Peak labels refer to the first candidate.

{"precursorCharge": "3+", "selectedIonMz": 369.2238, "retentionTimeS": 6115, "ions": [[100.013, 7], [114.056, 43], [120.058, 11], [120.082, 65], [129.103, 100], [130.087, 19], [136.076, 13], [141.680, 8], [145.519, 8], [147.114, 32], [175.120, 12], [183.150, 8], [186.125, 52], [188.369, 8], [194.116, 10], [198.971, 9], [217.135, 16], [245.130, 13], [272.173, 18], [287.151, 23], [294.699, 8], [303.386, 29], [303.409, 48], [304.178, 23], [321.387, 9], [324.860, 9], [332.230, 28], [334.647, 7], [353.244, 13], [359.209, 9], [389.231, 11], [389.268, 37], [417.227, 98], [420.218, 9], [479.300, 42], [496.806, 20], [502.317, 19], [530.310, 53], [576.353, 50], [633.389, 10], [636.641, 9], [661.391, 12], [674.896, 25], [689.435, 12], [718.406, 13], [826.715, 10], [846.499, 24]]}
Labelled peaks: 147.114 is y1 +K, 332.230 is y3 +GK, 479.300 is y4 +F, 576.353 is y5 +P, 689.435 is y6 +I, 496.806 is y8(2+) +FR, 114.056 is b1 +(ac)-A, 417.227 is b3 +FR, 530.310 is b4 +I, 129.103 is y1-H2O, 130.087 is y1-NH3, 389.231 is a3, 502.317 is a4, 186.125 is internal-GK, 217.135 is internal-PF-CO, 245.130 is internal-PF, 304.178 is internal-FR, 120.082 is immonium F
Sequence: (ac)-AFRIPFGKK (very high)
Chemical formula: C54H84N14O11; Monoisotopic mass: 1104.6444 Da; Precursor mass error: +4.7 ppm; Bonds covered: 6 of 8; Species: Drosophila melanogaster; Observed mass: 1104.650 Da; Residues whose order the peaks leave open: F2-R3, G7-K8

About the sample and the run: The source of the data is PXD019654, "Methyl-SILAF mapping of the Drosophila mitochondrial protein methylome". Sample source (organism): Drosophila melanogaster. Digested with trypsin. Fragmentation used: HCD.